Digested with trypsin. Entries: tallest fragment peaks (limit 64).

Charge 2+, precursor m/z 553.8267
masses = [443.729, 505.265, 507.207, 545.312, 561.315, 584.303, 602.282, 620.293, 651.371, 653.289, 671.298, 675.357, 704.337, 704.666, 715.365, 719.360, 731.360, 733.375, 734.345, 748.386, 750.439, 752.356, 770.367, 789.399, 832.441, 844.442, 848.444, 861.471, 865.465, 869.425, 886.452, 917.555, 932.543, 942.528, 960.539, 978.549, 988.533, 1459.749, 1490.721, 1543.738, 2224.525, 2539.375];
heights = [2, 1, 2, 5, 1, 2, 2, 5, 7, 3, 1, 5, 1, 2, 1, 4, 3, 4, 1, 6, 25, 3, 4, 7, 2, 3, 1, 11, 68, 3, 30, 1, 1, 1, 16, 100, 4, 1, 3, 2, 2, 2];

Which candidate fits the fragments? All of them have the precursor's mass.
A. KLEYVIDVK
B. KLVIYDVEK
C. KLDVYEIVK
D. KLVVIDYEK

It's C: KLDVYEIVK.

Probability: 99%
Labelled peaks:
505.265,int(VYEI)
507.207,int(DVYE)
545.312,precursor-NH3++
651.371,y5
731.360,b6-NH3
748.386,b6
750.439,y6
844.442,b7-NH3
848.444,y7-NH3
861.471,b7
865.465,y7
932.543,a8
942.528,b8-H2O
960.539,b8
978.549,y8